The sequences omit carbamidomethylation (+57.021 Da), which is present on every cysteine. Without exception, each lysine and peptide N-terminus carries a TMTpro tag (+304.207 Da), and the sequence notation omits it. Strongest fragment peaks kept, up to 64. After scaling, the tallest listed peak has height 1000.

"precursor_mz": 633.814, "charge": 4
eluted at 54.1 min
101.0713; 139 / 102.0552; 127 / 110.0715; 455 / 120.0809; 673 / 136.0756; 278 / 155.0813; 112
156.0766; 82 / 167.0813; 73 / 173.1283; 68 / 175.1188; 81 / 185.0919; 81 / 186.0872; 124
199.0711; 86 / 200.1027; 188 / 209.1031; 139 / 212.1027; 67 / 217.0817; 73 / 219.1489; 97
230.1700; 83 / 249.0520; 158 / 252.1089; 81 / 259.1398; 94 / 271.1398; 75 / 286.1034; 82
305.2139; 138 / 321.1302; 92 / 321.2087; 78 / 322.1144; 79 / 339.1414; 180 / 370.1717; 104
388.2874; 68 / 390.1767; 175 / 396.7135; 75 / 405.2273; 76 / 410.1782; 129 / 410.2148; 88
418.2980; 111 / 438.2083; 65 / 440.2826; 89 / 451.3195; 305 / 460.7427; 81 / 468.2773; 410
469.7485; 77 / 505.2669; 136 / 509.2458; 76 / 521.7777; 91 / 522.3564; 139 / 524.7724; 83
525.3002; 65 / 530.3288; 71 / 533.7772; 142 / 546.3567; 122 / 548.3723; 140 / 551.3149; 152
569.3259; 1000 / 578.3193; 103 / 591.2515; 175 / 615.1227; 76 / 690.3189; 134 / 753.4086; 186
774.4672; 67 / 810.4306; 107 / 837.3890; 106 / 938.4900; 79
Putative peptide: YTPSGQAGAAASESLFVSNHAY [0.90]
PTMs: only the fixed ones
Elemental formula: C106[13C]7H167N27[15N]2O37
Calculated mass: 2531.2253 Da
Intensity explained: 64%
Protein: Fructose-bisphosphate aldolase A (ALDOA, P04075)
Organism: Homo sapiens
Residues whose order the peaks leave open: P3-S4, A7-L15, S18-N19, H20-Y22
Assignments:
mz,ion
569.3259,b2
120.0809,Imm-F
110.0715,Imm-H
468.2773,b1
136.0756,Imm-Y
200.1027,internal QA
753.4086,b4
339.1414,internal SNH
390.1767,y3
591.2515,y5
551.3149,b2-18
209.1031,internal HA
101.0713,Imm-Q
305.2139,intact tag
690.3189,y6
410.1782,internal SNHA
102.0552,Imm-E
186.0872,internal GQ
810.4306,b5
837.3890,y7
370.1717,internal PSGQ
321.1302,internal SNH-18
440.2826,a1
199.0711,internal SE-18
185.0919,internal PS
252.1089,internal NH
938.4900,b6
271.1398,internal AGAA
217.0817,internal SE
167.0813,internal PS-18
438.2083,internal VSNH

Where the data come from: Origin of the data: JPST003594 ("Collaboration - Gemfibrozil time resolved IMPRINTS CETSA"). The material is from Homo sapiens. Recorded for this sample: strain: PC3; fraction: 8. Proteolysis was carried out with trypsin. Precursors were fragmented using HCD; instrument: Q Exactive.